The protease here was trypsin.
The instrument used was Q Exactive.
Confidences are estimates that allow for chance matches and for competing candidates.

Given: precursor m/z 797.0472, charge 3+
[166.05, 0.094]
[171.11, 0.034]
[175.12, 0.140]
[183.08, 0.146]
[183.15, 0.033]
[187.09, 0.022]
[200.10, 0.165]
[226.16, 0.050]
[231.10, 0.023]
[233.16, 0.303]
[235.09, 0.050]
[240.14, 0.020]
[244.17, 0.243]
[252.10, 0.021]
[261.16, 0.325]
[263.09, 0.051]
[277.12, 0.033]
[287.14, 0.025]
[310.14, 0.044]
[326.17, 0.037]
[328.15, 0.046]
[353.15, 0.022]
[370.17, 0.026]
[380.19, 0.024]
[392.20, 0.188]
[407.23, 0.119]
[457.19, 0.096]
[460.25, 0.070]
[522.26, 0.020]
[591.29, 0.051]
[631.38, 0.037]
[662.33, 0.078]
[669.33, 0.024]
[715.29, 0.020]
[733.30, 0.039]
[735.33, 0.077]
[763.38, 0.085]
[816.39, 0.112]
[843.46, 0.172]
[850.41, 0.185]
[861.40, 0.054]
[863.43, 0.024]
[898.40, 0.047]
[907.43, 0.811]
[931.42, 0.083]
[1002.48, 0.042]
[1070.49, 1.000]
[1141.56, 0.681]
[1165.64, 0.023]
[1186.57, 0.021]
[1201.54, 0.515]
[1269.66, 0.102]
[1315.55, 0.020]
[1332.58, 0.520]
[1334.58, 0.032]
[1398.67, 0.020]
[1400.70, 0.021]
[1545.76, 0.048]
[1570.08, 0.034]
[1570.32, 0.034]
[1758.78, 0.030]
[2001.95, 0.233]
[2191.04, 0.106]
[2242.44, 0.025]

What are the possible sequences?
#1 AQSTPTEEFEKPIDFFDYPK [99%]

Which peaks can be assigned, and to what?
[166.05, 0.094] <?>
[171.11, 0.034] <?>
[175.12, 0.140] <?>
[183.08, 0.146] <b2-NH3>
[183.15, 0.033] <?>
[187.09, 0.022] <?>
[200.10, 0.165] <b2>
[226.16, 0.050] <y2-H2O>
[231.10, 0.023] <?>
[233.16, 0.303] <?>
[235.09, 0.050] <?>
[240.14, 0.020] <?>
[244.17, 0.243] <y2>
[252.10, 0.021] <?>
[261.16, 0.325] <?>
[263.09, 0.051] <?>
[277.12, 0.033] <?>
[287.14, 0.025] <b3>
[310.14, 0.044] <int. PTE-H2O>
[326.17, 0.037] <int. PID>
[328.15, 0.046] <int. PTE>
[353.15, 0.022] <?>
[370.17, 0.026] <b4-H2O>
[380.19, 0.024] <?>
[392.20, 0.188] <?>
[407.23, 0.119] <y3>
[457.19, 0.096] <int. PTEE>
[460.25, 0.070] <?>
[522.26, 0.020] <y4>
[591.29, 0.051] <?>
[631.38, 0.037] <?>
[662.33, 0.078] <?>
[669.33, 0.024] <y5>
[715.29, 0.020] <?>
[733.30, 0.039] <int. PTEEFE>
[735.33, 0.077] <int. PIDFFD>
[763.38, 0.085] <?>
[816.39, 0.112] <y6>
[843.46, 0.172] <?>
[850.41, 0.185] <?>
[861.40, 0.054] <?>
[863.43, 0.024] <?>
[898.40, 0.047] <?>
[907.43, 0.811] <?>
[931.42, 0.083] <y7>
[1002.48, 0.042] <?>
[1070.49, 1.000] <?>
[1141.56, 0.681] <y9>
[1165.64, 0.023] <?>
[1186.57, 0.021] <?>
[1201.54, 0.515] <?>
[1269.66, 0.102] <y10>
[1315.55, 0.020] <?>
[1332.58, 0.520] <?>
[1334.58, 0.032] <?>
[1398.67, 0.020] <?>
[1400.70, 0.021] <?>
[1545.76, 0.048] <y12>
[1570.08, 0.034] <?>
[1570.32, 0.034] <?>
[1758.78, 0.030] <?>
[2001.95, 0.233] <y16>
[2191.04, 0.106] <?>
[2242.44, 0.025] <?>

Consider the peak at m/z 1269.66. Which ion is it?
m/z 1269.66: y10, the last 10 residues (KPIDFFDYPK), charge 1+.

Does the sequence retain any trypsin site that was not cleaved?
No.

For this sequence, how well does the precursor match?
Theoretical m/z 797.0460; mass error +1.5 ppm.

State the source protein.
Xanthine dehydrogenase family protein molybdopterin-binding subunit (FUT82_16260, A0AAE6IWP8, Treponema phagedenis), residues 98 to 117 (shared; other genes: 1).